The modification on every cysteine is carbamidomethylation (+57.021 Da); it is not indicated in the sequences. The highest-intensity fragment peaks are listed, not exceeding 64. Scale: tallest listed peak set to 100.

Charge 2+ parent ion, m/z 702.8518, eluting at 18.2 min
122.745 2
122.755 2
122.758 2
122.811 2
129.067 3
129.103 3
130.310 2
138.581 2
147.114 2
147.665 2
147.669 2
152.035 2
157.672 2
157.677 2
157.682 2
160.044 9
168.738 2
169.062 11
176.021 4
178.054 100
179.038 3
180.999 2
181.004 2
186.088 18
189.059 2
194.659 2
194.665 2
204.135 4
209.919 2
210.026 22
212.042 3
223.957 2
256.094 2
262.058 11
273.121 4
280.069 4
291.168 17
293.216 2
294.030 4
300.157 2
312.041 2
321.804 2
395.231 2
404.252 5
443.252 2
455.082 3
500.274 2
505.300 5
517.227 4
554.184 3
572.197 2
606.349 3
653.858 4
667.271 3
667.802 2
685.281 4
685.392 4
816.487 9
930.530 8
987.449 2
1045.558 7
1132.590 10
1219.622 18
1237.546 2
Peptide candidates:
1) GQSSDNLPTTISGK | 99%
Modified residues: none | Calculated monoisotopic mass: 1403.6892 Da | Precursor mass error: -0.1 ppm | Share of listed intensity explained: 37% | Bond coverage: 11 of 13 | Precursor neutral mass: 1403.689 Da | Order not shown by the fragments: G1-Q2, L7-P8
Fragment ions: 147.114: y1, 204.135: y2, 291.168: y3, 404.252: y4, 505.300: y5, 606.349: y6, 816.487: y8, 930.530: y9, 1045.558: y10, 1132.590: y11, 1219.622: y12, 186.088: b2, 273.121: b3, 129.103: y1-18, 685.392: y7-18, 169.062: b2-17, 256.094: b3-17, 572.197: b6-17, 685.281: b7-17, 300.157: int(PTT), 500.274: int(PTTIS)

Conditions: Sampled organism(s): Candidatus Kuenenia stuttgartensis. Recorded for this sample: run type: fraction series; strain: CSTR1; material: cell extract; extract: size exclusion fraction F4 (0.5 mL); fraction: F4. The digesting enzyme was trypsin. The spectra come from Orbitrap Fusion, and fragmentation was by HCD.